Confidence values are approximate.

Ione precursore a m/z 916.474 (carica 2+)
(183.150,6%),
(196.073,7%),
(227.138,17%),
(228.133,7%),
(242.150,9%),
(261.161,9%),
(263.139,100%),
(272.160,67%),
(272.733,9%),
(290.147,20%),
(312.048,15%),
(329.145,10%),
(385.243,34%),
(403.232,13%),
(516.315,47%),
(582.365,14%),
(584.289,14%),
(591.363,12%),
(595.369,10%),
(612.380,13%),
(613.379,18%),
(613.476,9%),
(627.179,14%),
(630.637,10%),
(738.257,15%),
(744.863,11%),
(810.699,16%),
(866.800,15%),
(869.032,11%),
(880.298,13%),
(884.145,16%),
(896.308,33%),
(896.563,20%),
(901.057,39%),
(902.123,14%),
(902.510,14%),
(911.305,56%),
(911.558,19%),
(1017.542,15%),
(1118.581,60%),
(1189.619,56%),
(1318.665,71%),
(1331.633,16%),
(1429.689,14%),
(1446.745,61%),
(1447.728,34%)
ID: SALLQEATDC[Carbamidomethyl]LILLDR selected as M+1 (70%); SALLQ[Deamidated]EATDC[Carbamidomethyl]LILLDR (15%)
Protein's organism: Homo sapiens
Peak labels (first sequence):
* 290.15 = y2
* 403.23 = y3
* 516.32 = y4
* 902.51 = y7
* 1017.54 = y8
* 1118.58 = y9
* 1189.62 = y10
* 1318.67 = y11
* 1446.75 = y12
* 272.16 = b3
* 385.24 = b4
* 612.38 = y5-NH3
* 1429.69 = y12-NH3
* 242.15 = int(LQ)
* 329.15 = int(QEA)
* 613.38 = y5-NH3 isotope

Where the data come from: The sample was prepared from Homo sapiens. Experimental condition: material: cell lysate tryptic digest; method: 1D RP UHPLC-MS/MS, 600 min gradient. Proteins were subjected to digestion with trypsin. Fragmented by HCD.